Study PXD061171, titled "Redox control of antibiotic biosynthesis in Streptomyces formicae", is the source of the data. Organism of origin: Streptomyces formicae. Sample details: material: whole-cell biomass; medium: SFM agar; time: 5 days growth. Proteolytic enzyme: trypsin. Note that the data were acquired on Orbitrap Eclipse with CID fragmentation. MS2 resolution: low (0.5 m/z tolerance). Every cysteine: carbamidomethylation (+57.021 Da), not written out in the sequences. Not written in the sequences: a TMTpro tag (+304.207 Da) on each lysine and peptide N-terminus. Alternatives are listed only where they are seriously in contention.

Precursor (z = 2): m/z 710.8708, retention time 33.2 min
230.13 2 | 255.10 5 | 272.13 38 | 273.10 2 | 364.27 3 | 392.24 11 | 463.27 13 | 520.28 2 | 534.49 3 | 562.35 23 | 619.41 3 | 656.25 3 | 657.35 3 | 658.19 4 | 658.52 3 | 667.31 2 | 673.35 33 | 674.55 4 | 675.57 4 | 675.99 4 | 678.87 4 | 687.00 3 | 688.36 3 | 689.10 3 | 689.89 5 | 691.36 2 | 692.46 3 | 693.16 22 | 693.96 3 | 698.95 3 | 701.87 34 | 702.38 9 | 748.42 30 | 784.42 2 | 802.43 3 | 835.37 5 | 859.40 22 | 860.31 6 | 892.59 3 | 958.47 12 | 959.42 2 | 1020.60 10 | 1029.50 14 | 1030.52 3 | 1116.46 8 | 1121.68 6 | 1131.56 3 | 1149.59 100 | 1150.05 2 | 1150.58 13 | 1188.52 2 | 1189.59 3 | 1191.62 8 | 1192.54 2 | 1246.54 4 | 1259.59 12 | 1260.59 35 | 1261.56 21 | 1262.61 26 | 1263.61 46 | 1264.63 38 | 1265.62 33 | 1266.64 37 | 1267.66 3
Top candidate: SAVGESGQEPR
Conf.: secure, 99%
Molecular formula: C52[13C]7H98N16[15N]2O22
Calculated mass: 1419.7279 Da
Bonds covered: 10 of 10
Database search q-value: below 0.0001
Protein match: Aminopeptidase N (KY5_2765, A0A291Q8I6)
Position in protein: 31-41
Organism: Streptomyces formicae
Order not shown by the fragments: none
Labelled peaks:
mz,ion
272.13,y2
673.35,y6
802.43,y7
859.40,y8
958.47,y9
1029.50,y10
392.24,b1
463.27,b2
562.35,b3
619.41,b4
748.42,b5
835.37,b6
892.59,b7
1020.60,b8
1149.59,b9
1246.54,b10
255.10,y2-NH3
656.25,y6-NH3
784.42,y7-H2O
1131.56,b9-H2O
364.27,a1
534.49,a3
1121.68,a9
701.87,precursor-H2O^2+
674.55,y6 isotope
860.31,y8 isotope
959.42,y9 isotope
1030.52,y10 isotope